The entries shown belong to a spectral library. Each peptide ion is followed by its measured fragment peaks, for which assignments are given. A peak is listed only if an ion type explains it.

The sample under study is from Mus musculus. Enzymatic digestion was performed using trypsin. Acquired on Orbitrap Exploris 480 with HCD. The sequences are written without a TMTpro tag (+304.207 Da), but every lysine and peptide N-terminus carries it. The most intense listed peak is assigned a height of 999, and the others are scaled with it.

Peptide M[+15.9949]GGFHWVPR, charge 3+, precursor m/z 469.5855
120.082 306 immonium F
158.093 40 y1-NH3
159.093 128 immonium W
175.120 221 y1
255.147 273 y2-NH3
272.174 385 y2
285.136 43 int FH
296.152 33 int HW-CO
305.216 43 whole tag
324.148 62 int HW
347.695 194 y5^2
371.242 305 y3
423.217 32 int HWV
425.716 44 b5^2
445.276 32 b2-CH4SO
448.252 66 parent-CH4SO^3
478.251 32 y8^2
502.297 225 b3-CH4SO
557.323 999 y4
566.296 132 b3
649.367 365 b4-CH4SO
685.371 99 a4
694.383 232 y5
713.365 144 b4
786.427 33 b5-CH4SO
898.472 37 y7
955.495 166 y8
Chance of being right: 99%

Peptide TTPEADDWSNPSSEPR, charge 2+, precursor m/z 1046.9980
175.120 128 y1
255.147 160 y2-NH3
272.174 786 y2
305.216 83 whole tag
378.269 73 a1
406.265 407 b1
479.318 101 a2
489.302 84 b2-H2O
507.313 444 b2
528.198 53 int PEADD
655.309 57 y6-NH3
672.335 339 y6
733.410 138 b4
769.352 76 y7-NH3
786.379 102 y7
873.412 122 y8
919.476 165 b6
1034.504 306 b7
1037.992 74 parent-H2O^2
1038.494 108 parent-NH3^2
1059.492 999 y9
1174.520 493 y10
1289.536 89 y11
1360.585 205 y12
1421.661 110 b10
1586.683 495 y14
1687.732 145 y15
Chance of being right: 99%

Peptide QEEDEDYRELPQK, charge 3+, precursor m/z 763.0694
136.076 141 immonium Y
305.216 259 whole tag
433.276 265 b1
451.323 584 y1
619.369 999 y7^2
676.436 789 y3
691.365 155 b3
741.405 181 y9^2
806.389 312 b4
1050.463 811 b6
Chance of being right: 99%

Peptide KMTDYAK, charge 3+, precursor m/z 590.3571
305.216 515 whole tag
369.264 351 b1^2
451.323 692 y1
522.360 532 y2
542.823 813 b4^2
659.875 265 b6^2
685.425 999 y3
800.454 284 y4
901.500 418 y5
1032.542 421 y6
1084.638 214 b4
Chance of being right: 99%

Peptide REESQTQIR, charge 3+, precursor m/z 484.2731
158.093 220 y1-NH3
175.120 999 y1
271.178 127 y2-NH3
517.313 278 y4
573.336 148 b2-NH3
582.306 252 b7^2
645.372 151 y5
732.403 361 y6
861.446 129 y7
990.491 356 y8
Chance of being right: 99%